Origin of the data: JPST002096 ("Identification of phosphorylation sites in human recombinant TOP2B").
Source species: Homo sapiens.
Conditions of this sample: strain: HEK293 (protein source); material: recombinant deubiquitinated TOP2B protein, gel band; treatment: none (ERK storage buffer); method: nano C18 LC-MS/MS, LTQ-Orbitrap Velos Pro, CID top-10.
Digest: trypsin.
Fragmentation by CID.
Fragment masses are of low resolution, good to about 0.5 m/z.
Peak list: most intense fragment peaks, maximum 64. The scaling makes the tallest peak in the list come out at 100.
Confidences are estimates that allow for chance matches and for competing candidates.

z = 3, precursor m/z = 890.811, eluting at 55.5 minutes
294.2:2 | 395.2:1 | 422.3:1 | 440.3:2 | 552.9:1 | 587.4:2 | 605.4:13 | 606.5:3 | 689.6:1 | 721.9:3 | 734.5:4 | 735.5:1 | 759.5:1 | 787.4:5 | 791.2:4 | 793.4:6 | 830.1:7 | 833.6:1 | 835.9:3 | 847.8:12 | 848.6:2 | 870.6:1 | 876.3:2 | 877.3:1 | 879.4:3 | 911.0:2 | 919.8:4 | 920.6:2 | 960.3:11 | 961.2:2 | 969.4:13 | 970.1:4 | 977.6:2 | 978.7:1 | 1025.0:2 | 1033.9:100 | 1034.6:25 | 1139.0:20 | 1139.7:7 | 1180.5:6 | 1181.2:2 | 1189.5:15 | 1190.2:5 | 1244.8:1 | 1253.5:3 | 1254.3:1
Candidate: TQLEHILLRPDTYIGSVEPLTQF
Confidence: 0.99
Competing matches: -
Chemical formula: C122H192N30O37
Monoisotopic mass: 2669.4065 Da
Matched intensity: 69%
Bonds covered: 9 of 22
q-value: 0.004
From protein: DNA topoisomerase 2-beta (TOP2B, Q02880)
Taxon: Homo sapiens
Neutral mass: 2669.411 Da
Residues whose order the peaks leave open: T1-Y13, Q22-F23
Fragment matches: y2 at 294.2, y5 at 605.4, y5 13C at 606.5, b19+++ at 721.9, y6 at 734.5, y6 13C at 735.5, b13++ at 791.2, b21+++ at 793.4, b14++ at 847.8, b15++ at 876.3, b16++ at 919.8, b17-H2O++ at 960.3, b17++ at 969.4, y9 at 977.6, y9 13C at 978.7, b18++ at 1033.9, b20++ at 1139.0, b21++ at 1189.5